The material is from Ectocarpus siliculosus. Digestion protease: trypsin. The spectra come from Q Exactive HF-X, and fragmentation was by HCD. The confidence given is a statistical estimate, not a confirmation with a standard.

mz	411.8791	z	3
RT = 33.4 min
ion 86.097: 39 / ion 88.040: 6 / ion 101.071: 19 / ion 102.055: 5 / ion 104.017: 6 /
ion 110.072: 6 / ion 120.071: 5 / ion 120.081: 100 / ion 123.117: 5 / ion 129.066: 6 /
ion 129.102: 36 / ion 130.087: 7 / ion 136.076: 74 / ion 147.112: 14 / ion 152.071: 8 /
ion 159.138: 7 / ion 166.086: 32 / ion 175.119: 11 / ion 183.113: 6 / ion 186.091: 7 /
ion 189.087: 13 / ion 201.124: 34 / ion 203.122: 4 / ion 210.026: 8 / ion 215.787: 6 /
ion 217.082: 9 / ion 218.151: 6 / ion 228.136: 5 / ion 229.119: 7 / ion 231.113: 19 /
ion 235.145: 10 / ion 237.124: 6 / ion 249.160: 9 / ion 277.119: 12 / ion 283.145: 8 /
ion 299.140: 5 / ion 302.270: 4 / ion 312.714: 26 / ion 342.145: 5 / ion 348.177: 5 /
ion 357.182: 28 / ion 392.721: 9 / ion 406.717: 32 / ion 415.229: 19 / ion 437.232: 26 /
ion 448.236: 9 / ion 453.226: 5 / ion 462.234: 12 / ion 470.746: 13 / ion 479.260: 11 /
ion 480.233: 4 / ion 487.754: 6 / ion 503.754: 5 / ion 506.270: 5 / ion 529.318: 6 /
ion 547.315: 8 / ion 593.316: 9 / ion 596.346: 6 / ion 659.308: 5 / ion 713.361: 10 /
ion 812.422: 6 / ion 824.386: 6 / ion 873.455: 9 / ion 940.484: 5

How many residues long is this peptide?
10 amino acid residues.

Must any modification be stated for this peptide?
None.

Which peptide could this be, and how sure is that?
DTKRPDVQQF, 0.98

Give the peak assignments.
120.081 imm. F, 166.086 y1, 406.717 b7^2, 357.182 b6^2, 101.071 imm. Q, 470.746 b8^2, 189.087 a2, 277.119 y2-17, 462.234 b8-17^2, 713.361 b6, 217.082 b2, 812.422 b7, 88.040 a1, 940.484 b8, 348.177 b6-18^2

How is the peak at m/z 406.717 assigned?
m/z 406.717, ion b7^2, the first 7 residues (DTKRPDV), charge 2+.

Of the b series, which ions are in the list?
b2, b6, b7 and b8.

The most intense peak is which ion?
The peak at m/z 120.081 comes from imm. F, that is, the immonium ion of phenylalanine.

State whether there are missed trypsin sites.
1 left uncut: after K3.